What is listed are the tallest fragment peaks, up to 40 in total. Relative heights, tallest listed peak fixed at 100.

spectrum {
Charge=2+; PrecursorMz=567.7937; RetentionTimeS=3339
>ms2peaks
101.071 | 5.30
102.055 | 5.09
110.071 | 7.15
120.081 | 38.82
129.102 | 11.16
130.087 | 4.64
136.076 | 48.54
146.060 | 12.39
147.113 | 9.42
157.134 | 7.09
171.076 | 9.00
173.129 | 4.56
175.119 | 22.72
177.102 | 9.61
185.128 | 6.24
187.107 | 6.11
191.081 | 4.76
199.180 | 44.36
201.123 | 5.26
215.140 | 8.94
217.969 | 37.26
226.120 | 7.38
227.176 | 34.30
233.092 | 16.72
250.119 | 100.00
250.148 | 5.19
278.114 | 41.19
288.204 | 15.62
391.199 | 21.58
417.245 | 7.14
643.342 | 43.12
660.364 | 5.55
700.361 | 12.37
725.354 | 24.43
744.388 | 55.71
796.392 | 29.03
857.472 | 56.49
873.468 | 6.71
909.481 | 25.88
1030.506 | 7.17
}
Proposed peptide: NYITPEELR, secure
Modified residues: none; Calculated monoisotopic mass: 1133.5717 Da; Backbone bonds with an ion: 6 of 8; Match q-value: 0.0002; Organism: Mus musculus; Observed mass: 1133.573 Da
Peak identities:
102.055	immonium E
136.076	immonium Y
175.119	y1
215.140	IT internal
250.119	a2
278.114	b2
288.204	y2
391.199	b3
417.245	y3
643.342	y5
744.388	y6
857.472	y7

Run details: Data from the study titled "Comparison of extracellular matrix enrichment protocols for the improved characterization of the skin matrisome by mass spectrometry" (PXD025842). Source species: Mus musculus. The protease used was trypsin. For these measurements the instrument was Q Exactive HF.